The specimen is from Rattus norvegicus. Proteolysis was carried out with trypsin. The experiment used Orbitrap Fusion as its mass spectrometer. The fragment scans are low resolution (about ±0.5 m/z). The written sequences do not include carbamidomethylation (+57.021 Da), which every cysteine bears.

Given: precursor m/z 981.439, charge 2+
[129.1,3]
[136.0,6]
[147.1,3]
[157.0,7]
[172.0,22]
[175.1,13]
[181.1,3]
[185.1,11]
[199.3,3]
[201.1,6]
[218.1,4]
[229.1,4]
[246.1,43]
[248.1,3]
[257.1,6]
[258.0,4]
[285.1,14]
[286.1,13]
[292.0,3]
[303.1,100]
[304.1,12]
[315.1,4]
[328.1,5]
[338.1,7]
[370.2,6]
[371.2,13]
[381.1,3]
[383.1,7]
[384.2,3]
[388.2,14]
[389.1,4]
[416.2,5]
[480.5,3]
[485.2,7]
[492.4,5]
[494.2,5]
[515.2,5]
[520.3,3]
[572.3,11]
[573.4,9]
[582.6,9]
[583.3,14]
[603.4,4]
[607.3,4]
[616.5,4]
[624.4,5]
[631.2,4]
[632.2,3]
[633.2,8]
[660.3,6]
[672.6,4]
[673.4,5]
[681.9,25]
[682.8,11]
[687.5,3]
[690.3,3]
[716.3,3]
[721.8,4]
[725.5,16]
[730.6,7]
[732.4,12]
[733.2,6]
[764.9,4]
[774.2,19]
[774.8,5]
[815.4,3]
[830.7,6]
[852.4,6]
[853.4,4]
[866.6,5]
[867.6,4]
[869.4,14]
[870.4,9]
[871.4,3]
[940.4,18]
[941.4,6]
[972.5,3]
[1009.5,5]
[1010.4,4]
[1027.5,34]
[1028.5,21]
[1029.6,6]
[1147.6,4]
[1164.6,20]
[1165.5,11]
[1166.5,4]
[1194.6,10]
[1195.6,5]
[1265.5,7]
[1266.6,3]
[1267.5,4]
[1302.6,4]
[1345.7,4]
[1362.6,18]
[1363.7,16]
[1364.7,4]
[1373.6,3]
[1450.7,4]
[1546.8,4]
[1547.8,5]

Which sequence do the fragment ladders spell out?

Precursor: m/z 981.439; charge: 2+; neutral mass: 1960.863 Da.

y ladder, read from the C-terminal end, beginning with water plus a proton (19.018):
y1 175.1: +156.1 = R
y2 338.1: +163.0 = Y
y4 572.3: +234.2 = a gap that may be A + Y, or F + S, or H + P, or M(+15.99) + S (this step gives no order)
y5 732.4: +160.1 = C(+57.02)
y6 869.4: +137.0 = H
y7 940.4: +71.0 = A
y8 1027.5: +87.1 = S
y9 1164.6: +137.1 = H
y10 1265.5: +100.9 = T
y11 1362.6: +97.1 = P
y13 1546.8: +184.2 = a gap that may be A + L/I, or P + S (this step gives no order)
Final y -> MH+: 415.1 = unidentified residues

b ions in order from the N-terminus, measured from a proton (1.007):
b2 246.1: +245.1 = a gap that may be M + N (this step gives no order)
b3 303.1: +57.0 = G
b4 416.2: +113.1 = L/I

The steps fix <gap 245.1>GL<gap 184.2>PTHSAHC<gap 234.2>YR, where a mass stands for residues that they leave open. I and L are not distinguished.

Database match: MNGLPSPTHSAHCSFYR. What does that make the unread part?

MN weighs 245.083, for the gap of 245.1.
PS weighs 184.085, for the gap of 184.2.
SF weighs 234.100, for the gap of 234.2.
Total: 1960.867 Da calculated, 1960.863 Da from the precursor.

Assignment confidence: high
Ions assigned: 175.1 y1, 218.1 a2, 229.1 b2-NH3, 246.1 b2, 285.1 b3-H2O, 303.1 b3, 338.1 y2, 388.2 a4, 416.2 b4, 572.3 y4, 583.3 b6-NH3, 681.9 y11++, 725.5 y12++, 732.4 y5, 733.2 y5 iso1, 774.2 y13++, 852.4 y6-NH3, 869.4 y6, 870.4 y6 iso1, 940.4 y7, 941.4 y7 iso1, 972.5 precursor-H2O++, 1009.5 y8-H2O, 1027.5 y8, 1028.5 y8 iso1, 1147.6 y9-NH3, 1164.6 y9, 1165.5 y9 iso1, 1265.5 y10, 1266.6 y10 iso1, 1345.7 y11-NH3, 1362.6 y11, 1363.7 y11 iso1, 1373.6 b13-NH3, 1546.8 y13